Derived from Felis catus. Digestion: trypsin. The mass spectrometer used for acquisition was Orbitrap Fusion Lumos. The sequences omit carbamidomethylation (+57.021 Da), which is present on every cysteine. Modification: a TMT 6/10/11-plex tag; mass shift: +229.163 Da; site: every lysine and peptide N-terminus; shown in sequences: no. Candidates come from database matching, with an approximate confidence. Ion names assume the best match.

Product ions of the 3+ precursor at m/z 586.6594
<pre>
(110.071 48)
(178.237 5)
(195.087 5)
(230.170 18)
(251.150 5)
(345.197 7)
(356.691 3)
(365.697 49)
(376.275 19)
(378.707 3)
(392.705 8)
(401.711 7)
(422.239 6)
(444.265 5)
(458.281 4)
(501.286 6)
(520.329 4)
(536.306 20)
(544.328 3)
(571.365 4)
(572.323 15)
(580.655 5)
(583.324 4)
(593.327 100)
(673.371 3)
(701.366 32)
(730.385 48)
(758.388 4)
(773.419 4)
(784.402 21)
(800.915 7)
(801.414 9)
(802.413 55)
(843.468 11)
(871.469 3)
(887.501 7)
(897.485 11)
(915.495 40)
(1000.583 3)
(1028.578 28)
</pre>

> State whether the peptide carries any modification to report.
None to report.

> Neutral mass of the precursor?
(m/z − 1.00728) × 3 = 1756.956 Da.

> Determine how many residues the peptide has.
12 residues in total.

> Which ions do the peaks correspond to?
376.275 = y1 +K; 536.306 = y2 +C; 593.327 = y3 +G; 730.385 = y4 +H; 365.697 = y4^2+; 843.468 = y5 +L; 422.239 = y5^2+; 345.197 = b1 +D; 444.265 = b2 +V; 501.286 = b3 +G; 572.323 = b4 +A; 701.366 = b5 +E; 802.413 = b6 +T; 915.495 = b7 +L; 1028.578 = b8 +L; 583.324 = b9^2+ +H; 784.402 = b6-H2O; 897.485 = b7-H2O; 544.328 = a4; 673.371 = a5; 887.501 = a7; 1000.583 = a8; 580.655 = p-H2O^3+; 195.087 = internal-HG; 251.150 = internal-LH; 110.071 = immonium H; 230.170 = whole tag

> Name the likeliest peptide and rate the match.
DVGAETLLHGCK
ID confidence: 99%
Competing matches: n/a

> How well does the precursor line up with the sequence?
+0.9 ppm, based on a calculated m/z of 586.6589.